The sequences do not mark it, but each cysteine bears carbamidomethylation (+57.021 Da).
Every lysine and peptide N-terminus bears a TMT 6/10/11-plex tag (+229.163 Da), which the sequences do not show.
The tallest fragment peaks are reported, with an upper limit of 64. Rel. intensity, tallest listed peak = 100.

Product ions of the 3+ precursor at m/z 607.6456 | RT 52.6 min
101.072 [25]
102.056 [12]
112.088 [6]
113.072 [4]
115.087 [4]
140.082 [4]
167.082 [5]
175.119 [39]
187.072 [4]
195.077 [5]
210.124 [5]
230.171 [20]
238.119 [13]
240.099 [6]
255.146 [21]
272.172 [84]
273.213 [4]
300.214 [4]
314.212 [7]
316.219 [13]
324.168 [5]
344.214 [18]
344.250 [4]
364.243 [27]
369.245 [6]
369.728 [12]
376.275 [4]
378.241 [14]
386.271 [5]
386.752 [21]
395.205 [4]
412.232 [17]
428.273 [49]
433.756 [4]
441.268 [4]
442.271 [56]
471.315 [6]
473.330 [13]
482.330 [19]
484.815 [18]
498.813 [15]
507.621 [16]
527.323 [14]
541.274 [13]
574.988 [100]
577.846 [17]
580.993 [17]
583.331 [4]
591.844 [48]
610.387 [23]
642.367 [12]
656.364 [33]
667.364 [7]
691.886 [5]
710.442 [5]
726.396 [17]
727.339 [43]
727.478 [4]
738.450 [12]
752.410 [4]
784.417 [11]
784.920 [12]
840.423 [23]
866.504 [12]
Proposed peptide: RIQQQLGEEAS[+79.9663]PR [firm, 99%]
Formula: C70[13C]4H127N23[15N]O27P
Calculated monoisotopic mass: 1819.9145 Da
Mass error: +0.3 ppm
Intensity explained: 67%
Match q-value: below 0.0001
Protein: Rho guanine nucleotide exchange factor 40 (Arhgef40, Q3UPH7)
Location: 949-961
Observed mass: 1819.915 Da
Peak annotations: imm(Q) (101.072) | imm(E) (102.056) | imm(R-NH3) (112.088) | y1 (175.119) | int GE (187.072) | tag ion (230.171) | y2-NH3 (255.146) | y2 (272.172) | b3²⁺ (314.212) | b4-NH3²⁺ (369.728) | b4²⁺ (378.241) | b1 (386.271) | y4-H3PO4 (412.232) | b5-NH3²⁺ (433.756) | b5²⁺ (442.271) | b2-NH3 (482.330) | b6²⁺ (498.813) | b7²⁺ (527.323) | y5-H3PO4 (541.274) | prec-H3PO4³⁺ (574.988) | b8-NH3²⁺ (583.331) | b8²⁺ (591.844) | b3-NH3 (610.387) | b9²⁺ (656.364) | b10²⁺ (691.886) | b11-H3PO4²⁺ (726.396) | y7-H3PO4 (727.339) | b4-NH3 (738.450) | y8-H3PO4 (840.423) | b5-NH3 (866.504)

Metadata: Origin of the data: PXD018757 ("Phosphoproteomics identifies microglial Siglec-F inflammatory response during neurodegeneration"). Source organism: Mus musculus. Digestion enzyme: trypsin. The technique used to fragment the peptides was HCD.